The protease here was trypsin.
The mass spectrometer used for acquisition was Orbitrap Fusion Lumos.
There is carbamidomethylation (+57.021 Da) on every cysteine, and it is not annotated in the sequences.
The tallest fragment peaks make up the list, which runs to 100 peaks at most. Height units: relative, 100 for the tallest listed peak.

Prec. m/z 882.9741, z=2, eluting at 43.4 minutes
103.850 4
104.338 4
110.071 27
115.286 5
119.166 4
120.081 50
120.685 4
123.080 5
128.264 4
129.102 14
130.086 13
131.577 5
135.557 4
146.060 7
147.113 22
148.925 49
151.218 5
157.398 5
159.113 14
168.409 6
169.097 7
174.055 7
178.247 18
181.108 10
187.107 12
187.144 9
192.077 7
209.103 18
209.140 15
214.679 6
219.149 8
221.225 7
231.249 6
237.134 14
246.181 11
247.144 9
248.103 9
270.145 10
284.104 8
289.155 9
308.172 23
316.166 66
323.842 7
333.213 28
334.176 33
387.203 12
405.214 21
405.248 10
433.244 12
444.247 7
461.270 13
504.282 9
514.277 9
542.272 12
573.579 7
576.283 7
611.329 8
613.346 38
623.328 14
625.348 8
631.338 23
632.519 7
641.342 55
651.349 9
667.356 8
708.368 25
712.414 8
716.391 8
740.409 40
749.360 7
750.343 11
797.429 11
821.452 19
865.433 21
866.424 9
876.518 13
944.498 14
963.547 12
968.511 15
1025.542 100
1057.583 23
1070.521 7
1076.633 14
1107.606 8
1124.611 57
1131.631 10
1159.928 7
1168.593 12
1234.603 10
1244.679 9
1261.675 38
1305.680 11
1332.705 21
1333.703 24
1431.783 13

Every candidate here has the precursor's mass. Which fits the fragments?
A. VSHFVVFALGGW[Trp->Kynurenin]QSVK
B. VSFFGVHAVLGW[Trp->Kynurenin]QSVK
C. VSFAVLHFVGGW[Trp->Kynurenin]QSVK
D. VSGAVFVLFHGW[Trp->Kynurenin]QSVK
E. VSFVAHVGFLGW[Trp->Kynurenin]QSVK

Result: E, VSFVAHVGFLGW[Trp->Kynurenin]QSVK.

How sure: 90%
Explained peaks: y9 1025.542 | b3-18 316.166 | y10 1124.611 | b6 641.342 | Imm-F 120.081 | b7 740.409 | y11 1261.675 | a6 613.346 | b3 334.176 | y3 333.213 | Imm-H 110.071 | y6 708.368 | y12 isotope 1333.703 | y11^2 631.338 | b10 1057.583 | int VAH 308.172 | y1 147.113 | y12 1332.705 | int SFVA 405.214 | y7 821.452 | int AH 209.103 | y8 968.511 | int HV-28 209.140 | a2 159.113 | y1-18 129.102 | b6-18 623.328 | int HV 237.134 | b9 944.498 | y4 461.270 | y1-17 130.086 | y13 1431.783 | b2 187.107 | b4 433.244 | b8 797.429 | y2 246.181 | a4 405.248 | int AH-28 181.108 | int FV 247.144 | y5 651.349 | int GW[Trp->Kynurenin] 248.103 | b5 504.282 | a7 712.414 | y13^2 716.391 | int FV-28 219.149 | y4-17 444.247 | b2-18 169.097